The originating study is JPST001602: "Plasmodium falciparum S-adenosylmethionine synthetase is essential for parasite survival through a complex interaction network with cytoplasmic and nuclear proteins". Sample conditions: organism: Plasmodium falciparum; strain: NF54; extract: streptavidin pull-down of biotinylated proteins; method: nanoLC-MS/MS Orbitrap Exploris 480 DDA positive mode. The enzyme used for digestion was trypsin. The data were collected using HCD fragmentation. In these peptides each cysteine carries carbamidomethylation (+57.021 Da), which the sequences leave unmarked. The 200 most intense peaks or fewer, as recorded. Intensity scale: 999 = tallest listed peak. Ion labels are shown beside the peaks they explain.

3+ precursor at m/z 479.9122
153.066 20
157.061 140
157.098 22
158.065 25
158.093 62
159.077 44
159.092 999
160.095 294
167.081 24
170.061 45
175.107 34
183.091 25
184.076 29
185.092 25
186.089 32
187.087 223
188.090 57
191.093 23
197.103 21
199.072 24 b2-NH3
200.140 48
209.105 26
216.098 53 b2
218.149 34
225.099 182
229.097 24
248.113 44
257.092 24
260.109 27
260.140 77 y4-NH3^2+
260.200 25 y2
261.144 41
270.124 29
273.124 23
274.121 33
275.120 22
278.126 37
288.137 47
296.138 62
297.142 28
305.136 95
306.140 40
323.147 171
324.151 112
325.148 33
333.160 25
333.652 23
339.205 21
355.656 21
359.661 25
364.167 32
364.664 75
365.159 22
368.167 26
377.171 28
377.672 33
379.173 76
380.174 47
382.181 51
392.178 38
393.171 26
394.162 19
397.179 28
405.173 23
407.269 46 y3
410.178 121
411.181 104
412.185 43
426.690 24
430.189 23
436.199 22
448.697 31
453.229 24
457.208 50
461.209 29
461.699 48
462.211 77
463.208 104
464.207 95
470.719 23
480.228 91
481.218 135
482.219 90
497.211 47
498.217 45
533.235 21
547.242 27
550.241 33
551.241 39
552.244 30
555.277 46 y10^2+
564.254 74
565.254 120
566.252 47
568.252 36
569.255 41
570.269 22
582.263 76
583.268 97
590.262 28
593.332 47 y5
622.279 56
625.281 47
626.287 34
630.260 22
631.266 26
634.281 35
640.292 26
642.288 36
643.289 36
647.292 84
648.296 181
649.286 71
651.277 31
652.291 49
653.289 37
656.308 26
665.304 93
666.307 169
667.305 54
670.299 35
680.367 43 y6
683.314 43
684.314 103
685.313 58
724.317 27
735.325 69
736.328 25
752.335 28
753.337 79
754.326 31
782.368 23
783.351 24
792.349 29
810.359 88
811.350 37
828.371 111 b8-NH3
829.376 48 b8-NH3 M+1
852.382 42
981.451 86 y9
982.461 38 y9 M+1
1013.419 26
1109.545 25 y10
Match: TNIKDGESGEFLK
Probability: 0.90
Alternatives: none
Modifications: none | Intensity explained: 8% | Bond coverage: 7 of 12 | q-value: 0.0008 | Measured neutral mass: 1436.715 Da | Order not shown by the fragments: T1-N2, D5-E7, G9-E10, L12-K13